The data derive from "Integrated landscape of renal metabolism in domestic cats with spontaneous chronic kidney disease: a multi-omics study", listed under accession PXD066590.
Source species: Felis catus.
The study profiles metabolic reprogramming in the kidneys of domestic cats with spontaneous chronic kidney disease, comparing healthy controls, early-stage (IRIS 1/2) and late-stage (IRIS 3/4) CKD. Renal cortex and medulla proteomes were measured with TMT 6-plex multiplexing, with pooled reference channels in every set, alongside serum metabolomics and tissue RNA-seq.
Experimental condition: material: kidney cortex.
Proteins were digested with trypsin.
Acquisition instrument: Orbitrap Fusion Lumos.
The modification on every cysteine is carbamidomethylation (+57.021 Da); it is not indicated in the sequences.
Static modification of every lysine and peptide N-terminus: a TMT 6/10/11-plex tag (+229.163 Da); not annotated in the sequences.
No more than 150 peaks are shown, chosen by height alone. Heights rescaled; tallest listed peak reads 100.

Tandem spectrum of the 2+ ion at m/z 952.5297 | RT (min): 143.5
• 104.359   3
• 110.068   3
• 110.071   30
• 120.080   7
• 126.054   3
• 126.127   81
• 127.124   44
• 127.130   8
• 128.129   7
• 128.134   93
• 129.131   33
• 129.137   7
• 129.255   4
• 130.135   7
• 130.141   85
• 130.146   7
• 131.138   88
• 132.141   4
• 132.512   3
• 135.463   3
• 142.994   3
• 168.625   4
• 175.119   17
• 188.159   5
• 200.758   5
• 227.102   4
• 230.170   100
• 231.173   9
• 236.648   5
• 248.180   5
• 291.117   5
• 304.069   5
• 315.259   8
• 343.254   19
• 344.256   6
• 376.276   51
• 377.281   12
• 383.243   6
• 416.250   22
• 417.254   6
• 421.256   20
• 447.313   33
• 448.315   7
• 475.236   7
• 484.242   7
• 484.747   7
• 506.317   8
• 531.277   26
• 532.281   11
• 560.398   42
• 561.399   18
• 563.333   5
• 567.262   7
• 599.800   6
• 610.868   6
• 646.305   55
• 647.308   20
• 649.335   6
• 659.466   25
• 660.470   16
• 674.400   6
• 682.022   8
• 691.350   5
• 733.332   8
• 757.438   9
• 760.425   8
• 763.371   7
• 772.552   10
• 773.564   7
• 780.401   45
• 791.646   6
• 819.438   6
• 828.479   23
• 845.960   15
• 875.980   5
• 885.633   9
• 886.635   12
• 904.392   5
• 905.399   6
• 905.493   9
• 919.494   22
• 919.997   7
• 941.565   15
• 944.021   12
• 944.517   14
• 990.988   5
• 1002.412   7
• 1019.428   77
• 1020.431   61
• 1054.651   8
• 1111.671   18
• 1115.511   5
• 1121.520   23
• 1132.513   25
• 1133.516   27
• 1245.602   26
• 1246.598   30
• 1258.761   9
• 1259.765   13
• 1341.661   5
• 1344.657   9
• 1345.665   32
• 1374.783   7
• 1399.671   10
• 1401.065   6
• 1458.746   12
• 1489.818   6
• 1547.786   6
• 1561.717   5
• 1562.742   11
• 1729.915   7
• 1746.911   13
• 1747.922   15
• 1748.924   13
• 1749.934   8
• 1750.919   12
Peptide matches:
1. WDDSGNDIIVLAK	0.99
Modified residues: only the fixed ones; Elemental formula: C80[13C]8H140N18[15N]2O26; Calculated mass: 1903.0457 Da; Precursor error: -0.4 ppm; Intensity explained: 64%; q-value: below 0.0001; Protein's organism: Felis catus; Neutral mass: 1903.045 Da
Fragment assignments: 376.276 [y1], 447.313 [y2], 560.398 [y3], 659.466 [y4], 772.552 [y5], 885.633 [y6], 1258.761 [y10], 416.250 [b1], 531.277 [b2], 646.305 [b3], 733.332 [b4], 904.392 [b6], 1019.428 [b7], 1132.513 [b8], 1245.602 [b9], 1344.657 [b10], 944.021 [precursor-NH3++], 230.170 [cleaved tag], 126.127 [reporter], 127.124 [reporter], 127.130 [reporter], 128.129 [reporter], 128.134 [reporter], 129.131 [reporter], 129.137 [reporter], 130.135 [reporter], 130.141 [reporter], 130.146 [reporter], 131.138 [reporter], 132.141 [reporter isotope], 231.173 [cleaved tag isotope], 377.281 [y1 isotope], 417.254 [b1 isotope], 448.315 [y2 isotope], 532.281 [b2 isotope], 561.399 [y3 isotope], 647.308 [b3 isotope], 660.470 [y4 isotope], 944.517 [precursor-NH3++ isotope], 1020.431 [b7 isotope], 1133.516 [b8 isotope], 1246.598 [b9 isotope], 1259.765 [y10 isotope]